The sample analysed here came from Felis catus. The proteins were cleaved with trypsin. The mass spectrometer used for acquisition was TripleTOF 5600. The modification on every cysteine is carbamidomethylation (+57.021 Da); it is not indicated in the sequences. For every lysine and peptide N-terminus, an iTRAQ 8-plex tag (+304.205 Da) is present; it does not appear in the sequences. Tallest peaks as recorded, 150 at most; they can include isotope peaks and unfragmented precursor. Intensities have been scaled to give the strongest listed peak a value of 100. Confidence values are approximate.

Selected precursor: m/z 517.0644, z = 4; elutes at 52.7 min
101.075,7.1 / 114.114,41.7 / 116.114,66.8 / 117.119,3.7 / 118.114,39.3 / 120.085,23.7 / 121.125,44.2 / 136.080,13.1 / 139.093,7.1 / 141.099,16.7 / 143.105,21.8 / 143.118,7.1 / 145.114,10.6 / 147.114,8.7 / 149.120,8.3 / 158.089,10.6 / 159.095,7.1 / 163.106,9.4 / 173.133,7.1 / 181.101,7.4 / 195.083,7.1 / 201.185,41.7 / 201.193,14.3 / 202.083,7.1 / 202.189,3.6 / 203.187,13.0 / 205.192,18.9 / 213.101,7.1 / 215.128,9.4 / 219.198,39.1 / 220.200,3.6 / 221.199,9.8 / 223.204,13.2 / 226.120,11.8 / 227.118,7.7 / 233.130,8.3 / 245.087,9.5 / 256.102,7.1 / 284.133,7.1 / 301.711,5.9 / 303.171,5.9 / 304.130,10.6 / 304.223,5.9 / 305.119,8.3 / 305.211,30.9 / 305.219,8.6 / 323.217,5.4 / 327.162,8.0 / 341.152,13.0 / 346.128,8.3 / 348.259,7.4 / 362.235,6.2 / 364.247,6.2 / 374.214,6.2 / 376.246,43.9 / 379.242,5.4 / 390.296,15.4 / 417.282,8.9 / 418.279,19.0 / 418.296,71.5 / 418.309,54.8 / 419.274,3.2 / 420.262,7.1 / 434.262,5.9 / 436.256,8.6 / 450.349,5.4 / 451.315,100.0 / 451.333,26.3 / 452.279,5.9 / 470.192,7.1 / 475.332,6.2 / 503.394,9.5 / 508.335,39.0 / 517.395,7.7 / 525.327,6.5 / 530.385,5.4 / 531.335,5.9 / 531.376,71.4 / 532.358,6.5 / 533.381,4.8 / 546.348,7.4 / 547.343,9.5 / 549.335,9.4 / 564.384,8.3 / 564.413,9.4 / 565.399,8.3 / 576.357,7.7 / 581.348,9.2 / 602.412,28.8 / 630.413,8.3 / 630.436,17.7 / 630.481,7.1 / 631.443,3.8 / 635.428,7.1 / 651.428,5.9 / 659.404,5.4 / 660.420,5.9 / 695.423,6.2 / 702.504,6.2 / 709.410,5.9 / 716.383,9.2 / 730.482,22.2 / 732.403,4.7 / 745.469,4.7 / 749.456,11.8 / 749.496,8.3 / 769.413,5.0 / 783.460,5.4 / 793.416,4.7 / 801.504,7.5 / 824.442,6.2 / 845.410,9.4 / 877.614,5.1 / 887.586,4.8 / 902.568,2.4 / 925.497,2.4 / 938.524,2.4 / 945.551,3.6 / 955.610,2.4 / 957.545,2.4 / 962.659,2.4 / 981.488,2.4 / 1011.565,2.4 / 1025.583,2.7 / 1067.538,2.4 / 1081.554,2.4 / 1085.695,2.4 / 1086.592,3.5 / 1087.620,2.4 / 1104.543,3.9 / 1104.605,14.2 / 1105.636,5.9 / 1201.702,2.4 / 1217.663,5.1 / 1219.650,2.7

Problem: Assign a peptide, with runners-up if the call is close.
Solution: ILAQATSDLVNAIK - 99%

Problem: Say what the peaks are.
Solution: reporter = 114.11, reporter = 116.11, reporter = 117.12, reporter = 118.11, cleaved tag = 305.21, a1 = 390.30, b1 = 418.30, y1 = 451.32, a2 = 503.39, b2 = 531.38, y2 = 564.41, b3 = 602.41, y3 = 635.43, b4 = 730.48, y11(2+) = 732.40, y4 = 749.50, b5 = 801.50, b6 = 902.57, b8-H2O = 1086.59, b8 = 1104.61

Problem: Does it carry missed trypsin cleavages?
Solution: No missed sites.

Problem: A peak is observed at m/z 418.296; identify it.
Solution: You are looking at b1 at m/z 418.296, which corresponds to the first residue (I), charge 1+.

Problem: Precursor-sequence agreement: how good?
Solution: Against the calculated m/z of 517.0674, the error is -5.8 ppm.

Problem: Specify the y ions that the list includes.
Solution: y1, y2, y3, y4 and y11.